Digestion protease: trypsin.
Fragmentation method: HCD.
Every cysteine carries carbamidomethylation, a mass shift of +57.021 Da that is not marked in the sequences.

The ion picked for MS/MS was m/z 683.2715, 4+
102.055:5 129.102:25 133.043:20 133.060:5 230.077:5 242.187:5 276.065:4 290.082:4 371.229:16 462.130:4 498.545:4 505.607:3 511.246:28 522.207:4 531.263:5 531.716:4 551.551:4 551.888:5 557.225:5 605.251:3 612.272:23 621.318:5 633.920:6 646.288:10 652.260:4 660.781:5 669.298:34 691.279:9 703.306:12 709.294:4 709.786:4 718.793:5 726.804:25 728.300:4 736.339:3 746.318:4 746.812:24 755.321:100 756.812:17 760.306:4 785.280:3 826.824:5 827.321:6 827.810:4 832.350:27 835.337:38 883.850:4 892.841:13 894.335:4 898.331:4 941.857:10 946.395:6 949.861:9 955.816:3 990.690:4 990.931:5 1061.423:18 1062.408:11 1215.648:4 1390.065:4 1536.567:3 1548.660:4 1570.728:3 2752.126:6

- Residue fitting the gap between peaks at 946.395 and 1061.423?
  A gap of 115.028 fits aspartate (D), residue mass 115.027.

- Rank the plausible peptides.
  KLECN[+0.9840]GENDCGDNSDERDCGRTK
Match probability: 90%

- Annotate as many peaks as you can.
  621.318 y5, 736.339 y6, 511.246 y8++, 612.272 y10++, 669.298 y11++, 726.804 y12++, 755.321 y13++, 835.337 y14++, 557.225 y14+++, 892.841 y15++, 949.861 y16++, 242.187 b2, 371.229 b3, 531.263 b4, 646.288 b5, 703.306 b6, 832.350 b7, 946.395 b8, 1061.423 b9, 129.102 y1-H2O, 660.781 y11-NH3++, 746.318 y13-H2O++, 746.812 y13-NH3++, 826.824 y14-NH3++, 883.850 y15-H2O++, 522.207 b9-H2O++, 230.077 ND internal, 276.065 CN[+0.9840] internal, 290.082 EC internal, 462.130 ECN[+0.9840]G internal, 102.055 imm. E, 133.043 imm. C(cam), 827.321 y14-NH3++ iso1